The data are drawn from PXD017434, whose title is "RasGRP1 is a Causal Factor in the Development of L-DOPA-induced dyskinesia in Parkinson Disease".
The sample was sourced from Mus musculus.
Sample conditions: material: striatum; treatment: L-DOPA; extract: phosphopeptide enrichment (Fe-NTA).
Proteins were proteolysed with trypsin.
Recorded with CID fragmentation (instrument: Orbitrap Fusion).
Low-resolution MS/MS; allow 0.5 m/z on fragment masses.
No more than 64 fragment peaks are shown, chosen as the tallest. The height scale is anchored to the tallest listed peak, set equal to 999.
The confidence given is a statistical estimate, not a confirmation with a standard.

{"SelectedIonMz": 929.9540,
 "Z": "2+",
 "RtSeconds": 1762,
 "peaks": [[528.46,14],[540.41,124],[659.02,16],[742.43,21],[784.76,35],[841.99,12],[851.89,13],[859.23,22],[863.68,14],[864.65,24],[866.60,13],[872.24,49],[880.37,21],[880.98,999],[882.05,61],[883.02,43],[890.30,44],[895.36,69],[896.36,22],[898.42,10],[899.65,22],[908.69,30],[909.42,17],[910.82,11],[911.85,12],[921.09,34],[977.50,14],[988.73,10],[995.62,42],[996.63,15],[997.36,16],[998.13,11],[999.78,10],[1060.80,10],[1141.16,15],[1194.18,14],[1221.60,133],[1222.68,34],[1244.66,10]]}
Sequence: [TMT6plex]-RAT[Phospho]PEPGPESGQAPR [90%]
Molecular formula: C72[13C]4H125N23[15N]O28P
Share of listed intensity explained: 68%
From protein: C2 calcium-dependent domain-containing protein 4C (C2cd4c, Q5HZI2)
Location: 280-294
Precursor neutral mass: 1857.893 Da
Stretches of unproven order: R1-T3, P4-E5, P6-R15
Ion assignments:
mz,ion
540.41,b3-H3PO4
863.68,b6-H3PO4
864.65,b5
880.98,precursor-H3PO4 2+
921.09,precursor-H2O 2+
995.62,y10
996.63,y10 13C
1221.60,y12
1222.68,y12 13C